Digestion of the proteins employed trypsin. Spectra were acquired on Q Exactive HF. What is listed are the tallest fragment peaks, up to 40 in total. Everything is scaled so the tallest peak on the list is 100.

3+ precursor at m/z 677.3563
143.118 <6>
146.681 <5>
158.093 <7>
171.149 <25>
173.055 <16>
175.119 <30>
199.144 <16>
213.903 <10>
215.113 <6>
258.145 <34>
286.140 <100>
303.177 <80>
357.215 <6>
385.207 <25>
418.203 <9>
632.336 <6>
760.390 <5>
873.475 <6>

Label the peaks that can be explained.
175.119 -> y1; 303.177 -> y3; 418.203 -> y4; 632.336 -> y6; 760.390 -> y7; 873.475 -> y8; 173.055 -> b2; 286.140 -> b3; 385.207 -> b4; 158.093 -> y1-NH3; 215.113 -> y2-NH3; 258.145 -> a3; 357.215 -> a4; 171.149 -> int. VV-CO; 199.144 -> int. VV

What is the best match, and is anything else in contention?
DGLVVVSDDRTLQLTDAGR [99%]

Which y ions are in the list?
y1, y3, y4, y6, y7 and y8.

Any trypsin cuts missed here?
It contains 1, located after R10.

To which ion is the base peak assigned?
m/z 286.140 is identified as b3, representing the first 3 residues (DGL), charge 1+.

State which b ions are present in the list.
b2, b3 and b4.